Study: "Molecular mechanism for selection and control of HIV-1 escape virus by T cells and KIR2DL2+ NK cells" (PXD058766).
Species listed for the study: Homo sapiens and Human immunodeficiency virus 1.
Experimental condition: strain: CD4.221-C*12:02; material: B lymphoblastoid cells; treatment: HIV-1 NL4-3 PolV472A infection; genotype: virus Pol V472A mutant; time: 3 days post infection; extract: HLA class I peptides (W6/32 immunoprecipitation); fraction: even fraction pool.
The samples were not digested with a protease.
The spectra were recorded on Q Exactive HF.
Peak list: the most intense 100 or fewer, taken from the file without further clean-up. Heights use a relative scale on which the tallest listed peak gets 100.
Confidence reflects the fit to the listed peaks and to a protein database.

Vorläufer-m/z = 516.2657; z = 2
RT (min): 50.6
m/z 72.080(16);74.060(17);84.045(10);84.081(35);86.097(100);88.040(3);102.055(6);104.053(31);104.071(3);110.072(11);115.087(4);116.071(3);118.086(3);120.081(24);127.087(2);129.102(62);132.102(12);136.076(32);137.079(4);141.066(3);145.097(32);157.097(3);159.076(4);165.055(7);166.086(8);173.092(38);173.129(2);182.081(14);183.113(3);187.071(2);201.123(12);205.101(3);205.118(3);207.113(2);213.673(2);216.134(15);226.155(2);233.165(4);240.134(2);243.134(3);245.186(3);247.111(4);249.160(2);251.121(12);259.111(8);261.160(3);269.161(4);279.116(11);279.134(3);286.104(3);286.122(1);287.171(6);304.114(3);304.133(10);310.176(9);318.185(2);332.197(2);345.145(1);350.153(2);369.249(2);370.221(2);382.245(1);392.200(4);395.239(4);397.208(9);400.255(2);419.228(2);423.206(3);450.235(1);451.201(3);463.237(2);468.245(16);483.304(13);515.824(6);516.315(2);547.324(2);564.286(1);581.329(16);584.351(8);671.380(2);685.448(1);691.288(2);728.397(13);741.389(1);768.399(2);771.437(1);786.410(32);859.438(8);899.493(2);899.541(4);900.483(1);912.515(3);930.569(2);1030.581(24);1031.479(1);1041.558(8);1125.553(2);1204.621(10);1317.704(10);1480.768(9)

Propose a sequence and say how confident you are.
TAMFIASKY
Assignment confidence: 99%

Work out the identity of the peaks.
mz,ion
74.060,a1
84.081,Imm-K-NH3
86.097,Imm-L/I
104.053,Imm-M
120.081,Imm-F
136.076,Imm-Y
137.079,Imm-Y isotope
141.066,int(AS-H2O)
145.097,a2
159.076,int(AS)
173.092,b2
182.081,y1
216.134,int(SK)
233.165,int(FI-CO)
251.121,int(MF-CO)
261.160,int(FI)
269.161,int(ASK-H2O)
279.116,int(MF)
286.122,b3-H2O
287.171,int(ASK)
304.133,b3
310.176,y2
332.197,int(FIA)
350.153,int(AMF)
392.200,int(MFI)
397.208,y3
400.255,int(IASK)
419.228,int(FIAS)
423.206,a4
450.235,y4-H2O
451.201,b4
463.237,int(AMFI)
468.245,y4
564.286,b5
581.329,y5
728.397,y6
859.438,y7

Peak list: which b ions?
b2, b3, b4 and b5.

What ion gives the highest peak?
That's Imm-L/I at m/z 86.097, in other words the immonium ion of leucine or isoleucine.